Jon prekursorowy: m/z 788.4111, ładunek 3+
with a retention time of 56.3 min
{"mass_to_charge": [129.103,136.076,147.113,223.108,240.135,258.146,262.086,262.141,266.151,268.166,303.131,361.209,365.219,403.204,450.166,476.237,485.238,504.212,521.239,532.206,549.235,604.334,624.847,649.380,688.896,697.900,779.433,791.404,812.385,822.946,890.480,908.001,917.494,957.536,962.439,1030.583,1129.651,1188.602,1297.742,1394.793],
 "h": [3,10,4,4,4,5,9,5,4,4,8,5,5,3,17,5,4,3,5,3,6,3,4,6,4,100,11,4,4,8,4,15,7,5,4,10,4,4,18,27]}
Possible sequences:
  TSNM(+15.99)VGLSYPPAVIEALKDVDK [very high, 99%]
PTMs: oxidation on M4; Theoretical neutral mass: 2362.2090 Da; Protein match: Dual specificity calcium/calmodulin-dependent 3',5'-cyclic nucleotide phosphodiesterase 1C (PDE1C, Q14123); Location: 147-168; Organism: Homo sapiens; Precursor neutral mass: 2362.211 Da; Order not fixed by the main ion series: T1-N3, G6-L7, P11-A12, E15-L17
Assignments:
y(1)-18 129.103
imm Y 136.076
y(1) 147.113
internal GLS-18 240.135
internal GLS 258.146
internal NM(+15.99) 262.086
y(2) 262.141
internal PPA 266.151
internal PAV 268.166
b(3) 303.131
y(3) 361.209
internal PPAV 365.219
b(4) 450.166
y(4) 476.237
b(5)-64 485.238
a(5) 521.239
b(5)-17 532.206
b(5) 549.235
y(5) 604.334
y(12)^2+ 649.380
y(13)-18^2+ 688.896
y(13)^2+ 697.900
y(14)^2+ 779.433
y(15)^2+ 822.946
y(17)^2+ 908.001
y(8) 917.494
y(18)^2+ 957.536
y(9) 1030.583
y(10) 1129.651
y(12) 1297.742
y(13) 1394.793

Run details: Sample from Homo sapiens. Digestion protease: trypsin. Which fragmentation method? HCD.